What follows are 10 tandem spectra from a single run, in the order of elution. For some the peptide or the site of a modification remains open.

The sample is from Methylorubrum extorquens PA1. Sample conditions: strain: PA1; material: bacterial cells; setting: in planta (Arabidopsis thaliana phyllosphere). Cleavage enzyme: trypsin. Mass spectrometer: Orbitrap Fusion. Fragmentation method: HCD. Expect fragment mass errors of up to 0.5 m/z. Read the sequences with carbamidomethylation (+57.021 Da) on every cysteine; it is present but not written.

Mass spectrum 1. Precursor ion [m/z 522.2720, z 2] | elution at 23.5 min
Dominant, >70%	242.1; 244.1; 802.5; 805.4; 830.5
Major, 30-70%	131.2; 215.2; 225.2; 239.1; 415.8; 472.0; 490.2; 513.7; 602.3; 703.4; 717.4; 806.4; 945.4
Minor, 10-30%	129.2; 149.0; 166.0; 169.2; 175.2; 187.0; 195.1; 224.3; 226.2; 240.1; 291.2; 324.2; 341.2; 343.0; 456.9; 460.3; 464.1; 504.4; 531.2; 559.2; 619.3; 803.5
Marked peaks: 244.1 = y2 +PK, 531.2 = y5 +GDD, 602.3 = y6 +A, 703.4 = y7 +T, 802.5 = y8 +V, 242.1 = b2 +LQ, 341.2 = b3 +V, 129.2 = y1-H2O, 224.3 = b2-H2O, 225.2 = b2-NH3, 324.2 = b3-NH3, 513.7 = prec-H2O^2+, 803.5 = y8 M+1
ID: LQVTAGDDPK 99%

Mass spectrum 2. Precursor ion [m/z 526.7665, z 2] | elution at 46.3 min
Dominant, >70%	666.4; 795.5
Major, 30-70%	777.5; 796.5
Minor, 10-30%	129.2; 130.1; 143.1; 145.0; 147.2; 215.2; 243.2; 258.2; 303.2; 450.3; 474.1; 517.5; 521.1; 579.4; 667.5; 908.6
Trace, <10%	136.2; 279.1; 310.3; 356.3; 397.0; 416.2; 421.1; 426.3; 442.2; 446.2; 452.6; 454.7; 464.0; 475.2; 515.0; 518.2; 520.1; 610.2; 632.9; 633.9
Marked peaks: 147.2 = y1 +K, 303.2 = y3 +GV, 450.3 = y4 +F, 579.4 = y5 +E, 666.4 = y6 +S, 795.5 = y7 +E, 908.6 = y8 +I, 454.7 = y8^2+, 145.0 = b2 +SG, 258.2 = b3 +I, 129.2 = y1-H2O, 667.5 = y6 M+1, 796.5 = y7 M+1
ID: SGIESEFGVK 99%

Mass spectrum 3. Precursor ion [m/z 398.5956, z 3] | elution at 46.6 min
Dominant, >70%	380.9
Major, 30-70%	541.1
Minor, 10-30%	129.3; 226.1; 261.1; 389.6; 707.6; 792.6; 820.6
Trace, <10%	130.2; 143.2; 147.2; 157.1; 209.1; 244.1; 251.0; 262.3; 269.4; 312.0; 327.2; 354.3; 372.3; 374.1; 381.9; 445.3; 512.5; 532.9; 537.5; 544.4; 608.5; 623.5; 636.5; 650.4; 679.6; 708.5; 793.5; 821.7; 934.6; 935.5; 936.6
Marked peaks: 147.2 = y1 +K, 261.1 = y2 +N, 374.1 = y3 +I, 445.3 = y4 +A, 544.4 = y5 +V, 512.5 = y9^2+, 541.1 = y10^2+ +G, 537.5 = b5, 269.4 = b5^2+, 650.4 = b6 +I, 820.6 = b8 +VA, 129.3 = y1-H2O, 244.1 = y2-NH3, 143.2 = a2, 821.7 = b8 M+1
ID: IGLRPIVAINK 99%

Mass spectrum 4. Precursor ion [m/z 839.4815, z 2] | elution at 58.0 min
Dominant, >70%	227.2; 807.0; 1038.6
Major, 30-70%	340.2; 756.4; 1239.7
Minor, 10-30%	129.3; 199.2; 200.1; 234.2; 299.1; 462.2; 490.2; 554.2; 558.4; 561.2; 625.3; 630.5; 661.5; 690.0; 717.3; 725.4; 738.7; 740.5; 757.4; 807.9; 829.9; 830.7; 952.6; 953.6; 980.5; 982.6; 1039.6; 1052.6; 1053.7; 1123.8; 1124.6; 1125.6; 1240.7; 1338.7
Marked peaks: 558.4 = y6, 756.4 = y8 +PT, 1038.6 = y11 +PAN, 1125.6 = y12 +S, 1239.7 = y13 +N, 1338.7 = y14 +V, 227.2 = b2 +LL, 340.2 = b3 +I, 462.2 = y10-H2O^2+, 199.2 = a2, 830.7 = prec-H2O^2+, 757.4 = y8 M+1, 1039.6 = y11 M+1, 1240.7 = y13 M+1
ID: LLIVNSPANPTGGVTPK 90%

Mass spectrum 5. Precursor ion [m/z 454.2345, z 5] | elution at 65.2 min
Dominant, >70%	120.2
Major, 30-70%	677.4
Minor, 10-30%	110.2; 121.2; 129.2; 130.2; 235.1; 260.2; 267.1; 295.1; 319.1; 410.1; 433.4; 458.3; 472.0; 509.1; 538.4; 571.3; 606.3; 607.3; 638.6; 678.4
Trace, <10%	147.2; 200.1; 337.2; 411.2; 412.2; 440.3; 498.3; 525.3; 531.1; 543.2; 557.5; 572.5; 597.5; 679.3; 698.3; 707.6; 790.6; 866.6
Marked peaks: 147.2 = y1 +K, 260.2 = y2 +L, 498.3 = y4 +TH, 597.5 = y5 +V, 433.4 = y7^2+ +HM, 525.3 = y9^2+ +AI, 638.6 = y11^2+ +PE, 571.3 = y15^3+, 295.1 = b2 +FF, 410.1 = b3 +D, 129.2 = y1-H2O, 130.2 = y1-NH3, 267.1 = a2, 110.2 = imm(H), 120.2 = imm(F), 411.2 = b3 M+1
ID: FFDFVAQHPEAIHMVTHLK 99%

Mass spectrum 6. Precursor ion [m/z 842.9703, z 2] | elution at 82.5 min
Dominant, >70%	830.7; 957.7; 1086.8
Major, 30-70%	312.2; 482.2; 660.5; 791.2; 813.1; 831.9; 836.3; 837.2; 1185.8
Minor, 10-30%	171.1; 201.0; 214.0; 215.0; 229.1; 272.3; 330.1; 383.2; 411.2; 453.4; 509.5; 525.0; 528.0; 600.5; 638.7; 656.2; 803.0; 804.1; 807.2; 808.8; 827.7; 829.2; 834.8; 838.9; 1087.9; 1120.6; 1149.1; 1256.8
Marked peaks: 957.7 = y8, 1086.8 = y9 +E, 1185.8 = y10 +V, 1256.8 = y11 +A, 229.1 = b2 +VE, 411.2 = b4-H2O, 1087.9 = y9 M+1
ID: VETVAVEPMLTVLQR 90%

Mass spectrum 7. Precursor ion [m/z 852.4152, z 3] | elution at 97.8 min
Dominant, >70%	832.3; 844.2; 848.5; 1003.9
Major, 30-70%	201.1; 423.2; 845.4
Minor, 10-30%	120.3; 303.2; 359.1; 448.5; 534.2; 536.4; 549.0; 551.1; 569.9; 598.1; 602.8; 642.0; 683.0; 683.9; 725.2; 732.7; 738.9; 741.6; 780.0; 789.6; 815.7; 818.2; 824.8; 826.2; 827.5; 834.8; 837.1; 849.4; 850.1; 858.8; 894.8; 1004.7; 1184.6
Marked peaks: 850.1 = y16^2+, 1003.9 = y19^2+ +PPL, 1184.6 = b11, 834.8 = b16^2+, 201.1 = y2-H2O, 359.1 = y4-H2O, 826.2 = b16-H2O^2+, 120.3 = imm(F)
ID: ASDFEPPLDIVGPQAMRPWASAEA 60%

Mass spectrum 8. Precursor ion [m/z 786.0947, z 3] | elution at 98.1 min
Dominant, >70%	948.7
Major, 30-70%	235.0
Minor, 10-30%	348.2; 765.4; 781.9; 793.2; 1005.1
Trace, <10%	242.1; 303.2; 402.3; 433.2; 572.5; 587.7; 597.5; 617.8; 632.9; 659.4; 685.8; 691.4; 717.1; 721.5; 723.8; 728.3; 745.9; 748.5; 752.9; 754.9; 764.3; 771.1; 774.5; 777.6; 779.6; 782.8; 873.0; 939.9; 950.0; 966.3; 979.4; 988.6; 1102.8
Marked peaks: 402.3 = y3 +ARR, 764.3 = y14^2+, 793.2 = y15^2+ +G, 948.7 = y18^2+ +PTL, 632.9 = y18^3+, 1005.1 = y19^2+ +I, 235.0 = b2 +SF, 348.2 = b3 +L, 659.4 = b6 +IPT, 771.1 = b15-H2O^2+, 939.9 = y18-H2O^2+ or y18-NH3^2+
ID: SFLIPTLGPELFGEGAPLDARR 90%

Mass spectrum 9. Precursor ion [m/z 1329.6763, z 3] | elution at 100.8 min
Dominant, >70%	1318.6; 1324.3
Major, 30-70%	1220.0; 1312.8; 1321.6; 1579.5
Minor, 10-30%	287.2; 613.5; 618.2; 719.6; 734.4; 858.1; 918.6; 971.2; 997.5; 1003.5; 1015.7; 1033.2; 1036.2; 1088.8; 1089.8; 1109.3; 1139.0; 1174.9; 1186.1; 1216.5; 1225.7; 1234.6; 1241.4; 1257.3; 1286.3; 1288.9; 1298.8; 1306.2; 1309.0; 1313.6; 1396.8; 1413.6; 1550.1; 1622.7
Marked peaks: 1088.8 = y11, 1225.7 = y12 +H, 613.5 = y12^2+, 1550.1 = y30^2+, 618.2 = b6, 719.6 = b7 +T, 1318.6 = y26-H2O^2+
ID: TTETGKTIGSDQDFVTELLQAEGVAAVHGSAFGLGPNLR 60%

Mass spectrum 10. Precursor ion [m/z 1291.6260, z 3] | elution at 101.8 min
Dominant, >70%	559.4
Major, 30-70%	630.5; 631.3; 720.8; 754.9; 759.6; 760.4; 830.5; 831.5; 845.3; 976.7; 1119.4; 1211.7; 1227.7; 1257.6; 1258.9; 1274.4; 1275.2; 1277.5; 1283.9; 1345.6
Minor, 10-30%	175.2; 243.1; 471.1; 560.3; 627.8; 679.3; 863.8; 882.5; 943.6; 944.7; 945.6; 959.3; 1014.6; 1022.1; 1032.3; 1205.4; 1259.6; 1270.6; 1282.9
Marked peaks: 175.2 = y1 +R, 559.4 = y5, 630.5 = y6 +A, 759.6 = y7 +E, 830.5 = y8 +A, 943.6 = y9 +L, 1014.6 = y10 +A, 1258.9 = y12 +DE, 1345.6 = y13 +S, 243.1 = b2 +NQ, 720.8 = b13^2+, 1205.4 = y34-H2O^3+ or y34-NH3^3+, 560.3 = y5 M+1, 831.5 = y8 M+1
ID: NQDIAPLRAEMEAIYSPSELEGLSDEALAEAGNNVR 90%